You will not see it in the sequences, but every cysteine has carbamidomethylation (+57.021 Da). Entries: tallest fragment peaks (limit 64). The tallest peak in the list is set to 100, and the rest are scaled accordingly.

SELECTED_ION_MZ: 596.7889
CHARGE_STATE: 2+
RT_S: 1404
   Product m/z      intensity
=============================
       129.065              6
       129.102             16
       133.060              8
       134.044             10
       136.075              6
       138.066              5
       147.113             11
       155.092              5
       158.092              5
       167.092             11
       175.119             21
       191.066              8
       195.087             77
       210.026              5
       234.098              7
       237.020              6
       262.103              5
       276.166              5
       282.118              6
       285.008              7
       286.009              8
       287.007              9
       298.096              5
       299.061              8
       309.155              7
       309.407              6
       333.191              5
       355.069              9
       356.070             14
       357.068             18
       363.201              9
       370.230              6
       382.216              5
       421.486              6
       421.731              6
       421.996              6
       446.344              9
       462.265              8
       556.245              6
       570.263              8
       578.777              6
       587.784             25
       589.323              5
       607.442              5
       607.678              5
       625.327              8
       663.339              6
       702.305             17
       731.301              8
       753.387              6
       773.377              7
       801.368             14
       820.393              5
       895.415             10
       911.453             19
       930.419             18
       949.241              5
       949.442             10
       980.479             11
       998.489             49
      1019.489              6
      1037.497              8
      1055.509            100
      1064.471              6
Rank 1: HGSGTQYVSTR
Reliability: almost certain, 99%
Other candidates: nothing close
Modifications: none; Formula: C49H77N17O18; Calculated monoisotopic mass: 1191.5632 Da; Backbone bonds with an ion: 9 of 10; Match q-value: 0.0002; Protein match: Protein ARK2N (ARK2N, Q96B23); Organism: Homo sapiens; Neutral mass: 1191.563 Da
Peak identities: 136.08 (Imm-Y), 158.09 (y1-NH3), 167.09 (a2), 175.12 (y1), 195.09 (b2), 276.17 (y2), 282.12 (b3), 363.20 (y3), 462.27 (y4), 587.78 (p-H2O(2+)), 625.33 (y5), 731.30 (b7), 753.39 (y6), 911.45 (y8), 980.48 (y9-H2O), 998.49 (y9), 1037.50 (y10-H2O), 1055.51 (y10)

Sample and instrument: The specimen is from Homo sapiens. Doxycycline-induced (1 µg/mL, 24 h) tagged SLC in HEK 293 cells; NP-40 lysis, StrepTactin pulldown, SDS elution, SP3 trypsin/Lys-C digestion, C18 stage-tip; label-free nano-LC-MS/MS on Q Exactive with 50 cm C18 column. Conditions of this sample: strain: HEK 293 Jump In T-REx; material: cells; genotype: overexpression of strep-HA-tagged SLC15A3; treatment: doxycycline induction; dose: 1 µg/mL doxycycline; time: 24 h induction; medium: high-glucose DMEM with 10% FBS; extract: StrepTactin affinity purification. Proteins were digested with trypsin. Fragment spectra were generated by HCD and measured on Q Exactive.